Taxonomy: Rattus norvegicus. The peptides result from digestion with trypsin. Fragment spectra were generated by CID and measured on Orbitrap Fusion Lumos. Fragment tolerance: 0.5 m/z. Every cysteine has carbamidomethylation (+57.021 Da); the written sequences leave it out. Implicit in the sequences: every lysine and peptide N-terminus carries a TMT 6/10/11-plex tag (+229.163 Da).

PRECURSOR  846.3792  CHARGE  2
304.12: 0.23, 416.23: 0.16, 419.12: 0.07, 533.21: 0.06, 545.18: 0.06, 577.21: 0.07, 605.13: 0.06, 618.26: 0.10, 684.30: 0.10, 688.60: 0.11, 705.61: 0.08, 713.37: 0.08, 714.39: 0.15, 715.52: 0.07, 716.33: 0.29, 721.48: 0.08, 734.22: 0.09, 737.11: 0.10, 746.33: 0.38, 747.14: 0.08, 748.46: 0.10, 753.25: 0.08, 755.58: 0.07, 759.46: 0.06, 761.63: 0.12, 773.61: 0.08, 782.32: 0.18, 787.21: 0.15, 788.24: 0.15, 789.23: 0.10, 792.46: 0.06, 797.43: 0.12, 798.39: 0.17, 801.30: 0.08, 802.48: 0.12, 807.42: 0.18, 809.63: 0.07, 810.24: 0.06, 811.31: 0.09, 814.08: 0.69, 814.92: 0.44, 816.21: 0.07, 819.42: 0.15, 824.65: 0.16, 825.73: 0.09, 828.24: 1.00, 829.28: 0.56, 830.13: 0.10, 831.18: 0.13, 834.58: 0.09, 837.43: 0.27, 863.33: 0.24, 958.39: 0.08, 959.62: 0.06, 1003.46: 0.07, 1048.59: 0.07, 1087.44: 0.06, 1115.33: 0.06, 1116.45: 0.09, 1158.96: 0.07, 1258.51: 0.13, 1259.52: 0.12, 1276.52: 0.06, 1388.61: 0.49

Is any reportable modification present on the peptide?
The answer is no.

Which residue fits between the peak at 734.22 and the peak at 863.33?
The gap amounts to 129.11; the matching residue is glutamate (E) at residue mass 129.04.

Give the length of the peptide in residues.
13 amino acid residues.

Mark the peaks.
304.12  y2
416.23  b2
419.12  y3
605.13  y5
714.39  b5
715.52  b5 13C
716.33  y6-H2O
734.22  y6
811.31  b6-H2O
837.43  prec-H2O^2+
863.33  y7
958.39  b7
1087.44  b8
1258.51  y11-H2O
1276.52  y11
1388.61  b11

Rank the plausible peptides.
ADQGLDEEGEDER 0.99

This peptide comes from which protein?
Integrator complex subunit 1 (Ints1, F1M8D7), residues 2045 to 2057.

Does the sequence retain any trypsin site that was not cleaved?
No, none.

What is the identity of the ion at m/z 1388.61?
You are looking at b11 at m/z 1388.61, which corresponds to the first 11 residues (ADQGLDEEGED), charge 1+.

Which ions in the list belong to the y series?
y2, y3, y5, y6, y7 and y11.